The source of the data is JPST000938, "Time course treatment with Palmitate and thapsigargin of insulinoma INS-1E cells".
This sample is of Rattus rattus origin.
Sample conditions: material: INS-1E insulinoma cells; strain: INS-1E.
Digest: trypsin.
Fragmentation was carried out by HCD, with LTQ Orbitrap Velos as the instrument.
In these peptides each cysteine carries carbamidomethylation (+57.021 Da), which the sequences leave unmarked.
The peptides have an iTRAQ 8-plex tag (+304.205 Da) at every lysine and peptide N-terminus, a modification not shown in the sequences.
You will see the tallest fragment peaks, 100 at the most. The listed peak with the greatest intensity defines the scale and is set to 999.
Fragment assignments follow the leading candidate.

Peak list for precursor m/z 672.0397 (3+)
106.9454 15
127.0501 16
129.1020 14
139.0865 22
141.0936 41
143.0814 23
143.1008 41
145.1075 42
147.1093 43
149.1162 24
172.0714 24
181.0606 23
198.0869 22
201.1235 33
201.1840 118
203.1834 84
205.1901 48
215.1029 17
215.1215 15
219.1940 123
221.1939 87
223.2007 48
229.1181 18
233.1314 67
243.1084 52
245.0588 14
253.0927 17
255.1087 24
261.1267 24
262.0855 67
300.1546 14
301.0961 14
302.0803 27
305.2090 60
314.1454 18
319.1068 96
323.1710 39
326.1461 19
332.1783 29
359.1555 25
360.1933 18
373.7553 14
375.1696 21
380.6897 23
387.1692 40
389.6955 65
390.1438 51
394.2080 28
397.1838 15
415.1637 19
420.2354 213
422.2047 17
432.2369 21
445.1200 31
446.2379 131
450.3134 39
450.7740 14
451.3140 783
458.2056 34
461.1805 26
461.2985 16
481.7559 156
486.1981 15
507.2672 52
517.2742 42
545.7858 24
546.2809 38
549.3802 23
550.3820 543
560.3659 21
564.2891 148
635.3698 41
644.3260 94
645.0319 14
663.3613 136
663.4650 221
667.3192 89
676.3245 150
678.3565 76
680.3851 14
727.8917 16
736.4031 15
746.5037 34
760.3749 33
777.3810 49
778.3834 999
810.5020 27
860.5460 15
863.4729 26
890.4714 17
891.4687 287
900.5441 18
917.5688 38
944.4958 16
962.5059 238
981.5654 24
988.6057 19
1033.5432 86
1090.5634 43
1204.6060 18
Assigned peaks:
| m/z | ion |
|---|---|
| 451.3140 | y1 +K |
| 550.3820 | y2 +V |
| 663.4650 | y3 +L |
| 810.5020 | y4 +M(ox) |
| 981.5654 | y6 +GN |
| 420.2354 | b1 +D |
| 507.2672 | b2 +S |
| 564.2891 | b3 +G |
| 663.3613 | b4 +V |
| 778.3834 | b5 +D |
| 891.4687 | b6 +I |
| 962.5059 | b7 +A |
| 1033.5432 | b8 +A |
| 1090.5634 | b9 +G |
| 1204.6060 | b10 +N |
| 746.5037 | y4-CH4SO |
| 860.5460 | y5-CH4SO |
| 917.5688 | y6-CH4SO |
| 988.6057 | y7-CH4SO |
| 546.2809 | b3-H2O |
| 760.3749 | b5-H2O |
| 944.4958 | b7-H2O |
| 635.3698 | a4 |
| 863.4729 | a6 |
| 143.0814 | int. AA |
| 172.0714 | int. GN |
| 201.1235 | int. DI-CO |
| 215.1029 | int. VD |
| 229.1181 | int. DI |
| 233.1314 | int. M(ox)L-CO |
| 243.1084 | int. AGN |
| 261.1267 | int. M(ox)L |
| 262.0855 | int. NM(ox) |
| 300.1546 | int. DIA |
| 314.1454 | int. AAGN |
| 319.1068 | int. GNM(ox) |
| 359.1555 | int. SGVD |
| 360.1933 | int. M(ox)LV |
| 375.1696 | int. NM(ox)L |
| 390.1438 | int. AGNM(ox) |
| 305.2090 | whole tag |
Best candidate: DSGVDIAAGNM(ox)LVK
Conf.: near certain
Formula: C72[13C]14H148N22[15N]2O28S; Theoretical neutral mass: 2013.1026 Da; Error: -2.6 ppm; Intensity explained: 66%; Bonds covered: 13 of 13; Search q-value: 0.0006; Protein match: Trifunctional purine biosynthetic protein adenosine-3 (Gart, A6JLG8); Location: 439-452; Precursor neutral mass: 2013.097 Da; Order not shown by the fragments: none